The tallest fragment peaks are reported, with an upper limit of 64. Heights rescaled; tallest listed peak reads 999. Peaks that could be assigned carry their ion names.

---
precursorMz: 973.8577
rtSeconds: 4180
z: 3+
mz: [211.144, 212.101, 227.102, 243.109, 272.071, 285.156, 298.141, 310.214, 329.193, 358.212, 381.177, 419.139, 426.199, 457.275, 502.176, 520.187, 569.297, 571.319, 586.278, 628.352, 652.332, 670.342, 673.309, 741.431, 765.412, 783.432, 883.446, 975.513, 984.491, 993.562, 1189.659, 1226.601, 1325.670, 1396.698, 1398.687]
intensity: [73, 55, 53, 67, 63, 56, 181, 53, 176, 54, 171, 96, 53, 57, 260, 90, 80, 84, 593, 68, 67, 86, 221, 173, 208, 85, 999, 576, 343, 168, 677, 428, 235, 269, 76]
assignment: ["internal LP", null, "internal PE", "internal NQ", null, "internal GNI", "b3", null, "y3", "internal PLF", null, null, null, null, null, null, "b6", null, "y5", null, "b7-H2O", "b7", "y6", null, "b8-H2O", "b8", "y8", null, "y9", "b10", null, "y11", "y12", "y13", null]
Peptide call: APEATVTLPLFVGNIAVNQTPLSPC[Carbamidomethyl]PGR (0.90)
PTMs: carbamidomethylation on C25 | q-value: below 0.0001 | Protein: Arrestin domain-containing protein 1 (Arrdc1, Q99KN1) | Protein positions: 270-297 | Species: Mus musculus | Observed mass: 2918.551 Da | Order taken from the database: A1-E3, A4-V6, P9-L10, F11-I15, N18-Q19, P21-L22, P24-C25, P26-R28

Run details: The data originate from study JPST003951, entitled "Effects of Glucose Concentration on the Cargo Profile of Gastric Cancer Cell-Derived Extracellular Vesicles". The sample is from Mus musculus. Sample details: strain: GAN-KP gastric cancer cells; material: extracellular vesicles from conditioned medium. The peptides come from proteins digested with trypsin. MS/MS acquired on Q Exactive.